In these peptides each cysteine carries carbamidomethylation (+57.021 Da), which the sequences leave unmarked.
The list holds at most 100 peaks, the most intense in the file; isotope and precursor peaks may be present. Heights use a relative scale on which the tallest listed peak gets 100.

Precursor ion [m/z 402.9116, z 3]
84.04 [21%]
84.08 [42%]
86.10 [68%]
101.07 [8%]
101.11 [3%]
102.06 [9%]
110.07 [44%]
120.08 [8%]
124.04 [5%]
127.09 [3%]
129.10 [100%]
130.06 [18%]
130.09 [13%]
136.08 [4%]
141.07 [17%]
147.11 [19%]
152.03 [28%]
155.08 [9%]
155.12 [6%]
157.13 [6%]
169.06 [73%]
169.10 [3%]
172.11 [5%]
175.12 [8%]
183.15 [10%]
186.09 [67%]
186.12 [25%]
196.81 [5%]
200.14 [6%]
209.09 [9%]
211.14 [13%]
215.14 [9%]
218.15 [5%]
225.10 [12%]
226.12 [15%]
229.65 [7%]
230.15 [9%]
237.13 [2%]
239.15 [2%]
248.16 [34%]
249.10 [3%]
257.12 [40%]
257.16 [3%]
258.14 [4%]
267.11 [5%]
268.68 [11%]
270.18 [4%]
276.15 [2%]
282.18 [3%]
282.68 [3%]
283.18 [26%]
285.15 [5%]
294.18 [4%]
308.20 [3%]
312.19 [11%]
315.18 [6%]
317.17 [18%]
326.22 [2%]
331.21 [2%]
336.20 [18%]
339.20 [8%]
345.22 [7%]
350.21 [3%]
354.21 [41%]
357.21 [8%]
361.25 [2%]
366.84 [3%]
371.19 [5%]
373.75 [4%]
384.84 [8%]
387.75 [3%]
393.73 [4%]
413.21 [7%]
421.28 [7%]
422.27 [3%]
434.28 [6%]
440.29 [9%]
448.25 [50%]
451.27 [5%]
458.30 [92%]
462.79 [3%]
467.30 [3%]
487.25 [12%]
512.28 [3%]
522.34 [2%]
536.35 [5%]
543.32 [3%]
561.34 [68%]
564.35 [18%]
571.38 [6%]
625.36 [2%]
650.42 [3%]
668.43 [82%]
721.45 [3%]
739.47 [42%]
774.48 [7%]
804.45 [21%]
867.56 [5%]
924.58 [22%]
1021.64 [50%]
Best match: GQPGKAPLPLTK
Match confidence: 0.99
Lower-ranked matches: n/a
Calculated mass: 1205.7132 Da
Precursor mass error: -0.2 ppm
Share of listed intensity explained: 64%
Protein: Myosin class II heavy chain (SMACR_05260, A0A8S8ZPH4)
Position in protein: 104-115
Species: Sordaria macrospora
Observed mass: 1205.713 Da
Interpreted peaks:
* 84.04 = immonium Q-NH3
* 84.08 = immonium K-NH3
* 86.10 = immonium L/I
* 101.07 = immonium Q
* 101.11 = immonium K
* 127.09 = internal PG-CO
* 129.10 = y1-H2O
* 130.09 = y1-NH3
* 147.11 = y1
* 155.08 = internal PG
* 169.06 = b2-NH3
* 169.10 = internal AP
* 183.15 = internal PL-CO
* 186.09 = b2
* 186.12 = internal GK
* 200.14 = internal KA
* 211.14 = internal PL
* 215.14 = internal LT
* 226.12 = b5-NH3 2+
* 229.65 = y4 2+
* 230.15 = y2-H2O
* 248.16 = y2
* 257.16 = internal GKA
* 282.18 = internal APL
* 283.18 = internal PGK
* 294.18 = internal PLT-H2O
* 308.20 = internal PLP
* 312.19 = internal PLT
* 354.21 = internal PGKA
* 361.25 = y3
* 421.28 = internal PLPL
* 434.28 = y8 2+
* 440.29 = y4-H2O
* 451.27 = internal PGKAP
* 458.30 = y4
* 462.79 = y9 2+
* 564.35 = internal PGKAPL
* 571.38 = y5
* 650.42 = y6-H2O
* 668.43 = y6
* 721.45 = y7-H2O
* 739.47 = y7
* 867.56 = y8
* 924.58 = y9
* 1021.64 = y10

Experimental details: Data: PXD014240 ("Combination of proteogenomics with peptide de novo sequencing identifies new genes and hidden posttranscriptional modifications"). Biological source: Sordaria macrospora. Conditions of this sample: strain: R19027 (wild type); genotype: wild type; genome: PRJNA391581; material: mycelium; time: 7 days; medium: BMM liquid medium; method: trypsin digestion, pH 8. Proteolytic enzyme: trypsin.